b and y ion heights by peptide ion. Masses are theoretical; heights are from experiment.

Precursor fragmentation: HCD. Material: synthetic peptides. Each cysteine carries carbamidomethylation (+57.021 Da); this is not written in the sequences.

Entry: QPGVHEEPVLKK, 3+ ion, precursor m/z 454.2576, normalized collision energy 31
147.11 815 y1
194.65 38 y3(2+)
226.12 13 b2
275.21 537 y2
292.71 773 y5(2+)
324.66 11 b6(2+)
357.23 8 y6(2+)
388.29 824 y3
421.75 32 y7(2+)
487.36 349 y4
490.28 513 y8(2+)
519.27 10 b5
539.82 39 y9(2+)
543.78 13 b10(2+)
568.33 426 y10(2+)
584.41 999 y5
607.83 165 b11(2+)
616.85 132 y11(2+)
648.31 7 b6
713.46 101 y6
842.50 154 y7
979.56 31 y8

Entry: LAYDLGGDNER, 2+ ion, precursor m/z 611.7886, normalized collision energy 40
175.12 999 y1
185.13 475 b2
418.20 386 y3
463.22 74 b4
590.25 155 y5
647.27 687 y6
690.35 47 b7
760.36 528 y7
875.39 350 y8
1038.45 182 y9
1109.49 71 y10

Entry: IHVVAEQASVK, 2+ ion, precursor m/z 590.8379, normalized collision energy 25
147.11 95 y1
246.18 20 y2
251.15 999 b2
333.21 27 y3
350.22 567 b3
404.25 27 y4
424.73 7 b8(2+)
449.29 118 b4
468.25 8 b9(2+)
520.32 45 b5
532.31 42 y5
534.30 754 y10(2+)
649.37 22 b6
661.35 76 y6
732.39 217 y7
777.43 12 b7
831.46 493 y8
848.46 20 b8
930.53 844 y9
935.49 12 b9

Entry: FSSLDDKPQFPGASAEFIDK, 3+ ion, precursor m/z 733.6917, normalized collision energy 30
147.11 732 y1
235.11 687 b2
262.14 381 y2
322.14 113 b3
326.17 116 y5(2+)
375.22 127 y3
517.76 999 y10(2+)
522.29 252 y4
550.25 98 b5
583.28 179 b10(2+)
591.30 128 y11(2+)
651.33 256 y5
660.32 200 b12(2+)
703.85 168 y13(2+)
722.37 348 y6
767.90 169 y14(2+)
809.40 286 y7
825.41 395 y15(2+)
880.44 179 y8
882.93 356 y16(2+)
937.46 496 y9
939.47 406 y17(2+)
982.98 403 y18(2+)
1026.50 372 y19(2+)
1034.52 961 y10
1181.58 212 y11
1406.70 394 y13

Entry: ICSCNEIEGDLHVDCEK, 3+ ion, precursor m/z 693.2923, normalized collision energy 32
147.11 254 y1
274.12 999 b2
276.16 116 y2
361.15 103 b3
394.17 330 y6(2+)
436.19 486 y3
450.72 327 y7(2+)
508.23 41 y8(2+)
536.74 325 y9(2+)
551.21 825 y4
601.26 445 y10(2+)
650.28 873 y5
657.80 387 y11(2+)
722.32 184 y12(2+)
764.27 168 b6
779.35 325 y13(2+)
787.34 687 y6
859.36 285 y14(2+)
877.35 32 b7
900.42 408 y7
902.88 679 y15(2+)
966.38 15 b16(2+)
982.89 246 y16(2+)
1015.45 133 y8
1072.47 772 y9
1178.45 26 b10
1201.52 965 y10
1314.60 456 y11
1443.64 112 y12
1557.68 128 y13

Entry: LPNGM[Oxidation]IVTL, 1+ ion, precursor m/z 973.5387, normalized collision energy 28
211.14 53 b2
233.15 21 y2
325.19 91 b3
382.21 100 b4
529.24 896 b5
642.33 899 b6
741.40 999 b7
763.40 18 y7
842.44 363 b8
860.45 337 y8

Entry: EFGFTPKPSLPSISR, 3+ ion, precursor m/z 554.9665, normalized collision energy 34
175.12 71 y1
262.15 44 y2
277.12 42 b2
280.16 578 y5(2+)
334.14 21 b3
336.71 9 y6(2+)
375.24 111 y3
428.75 81 y8(2+)
462.27 420 y4
481.21 4 b4
492.80 94 y9(2+)
541.32 143 y10(2+)
559.32 999 y5
582.26 6 b5
591.85 107 y11(2+)
665.38 11 y12(2+)
672.40 44 y6
693.89 152 y13(2+)
759.44 65 y7
767.42 22 y14(2+)
856.49 594 y8
984.58 30 y9
991.49 7 b9
1081.64 73 y10
1104.57 5 b10
1182.68 3 y11

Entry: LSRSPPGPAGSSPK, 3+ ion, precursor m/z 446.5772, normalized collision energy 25
147.11 59 y1
244.17 107 y2
271.16 527 b5(2+)
319.68 99 b6(2+)
322.17 999 y7(2+)
348.20 118 b7(2+)
396.72 121 b8(2+)
399.21 49 y9(2+)
444.26 76 b4
447.74 92 y10(2+)
475.25 378 y5
546.29 302 y6
569.30 65 y12(2+)
612.82 259 y13(2+)
643.34 259 y7
695.38 699 b7
700.36 326 y8
797.42 93 y9

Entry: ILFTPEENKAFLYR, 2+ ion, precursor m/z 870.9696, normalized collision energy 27
175.12 60 y1
227.18 455 b2
338.18 45 y2
374.24 208 b3
451.27 35 y3
475.29 166 b4
585.30 19 y9(2+)
598.33 48 y4
633.83 719 y10(2+)
669.37 68 y5
684.35 406 y11(2+)
701.39 15 b6
757.89 486 y12(2+)
797.47 29 y6
814.43 134 y13(2+)
911.51 82 y7
1040.55 74 y8
1072.57 9 b9
1143.60 20 b10
1169.59 53 y9
1266.65 999 y10
1290.67 19 b11
1367.70 175 y11
1403.76 9 b12
1514.76 149 y12

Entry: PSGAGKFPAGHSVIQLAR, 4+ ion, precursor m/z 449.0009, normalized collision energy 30
175.12 462 y1
185.09 266 b2
242.11 149 b3
246.16 195 y2
249.64 65 b6(2+)
313.15 154 b4
323.17 200 b7(2+)
359.24 453 y3
365.52 122 b12(3+)
370.17 104 b5
383.56 184 y11(3+)
462.27 205 y8(2+)
487.30 983 y4
490.79 164 y9(2+)
498.27 399 b6
504.26 216 b11(2+)
526.30 302 y10(2+)
547.77 201 b12(2+)
565.98 121 y17(3+)
574.83 999 y11(2+)
600.38 913 y5
645.34 69 b7
648.36 181 y12(2+)
699.45 306 y6
786.48 643 y7
923.54 102 y8
980.56 94 y9
1051.60 75 y10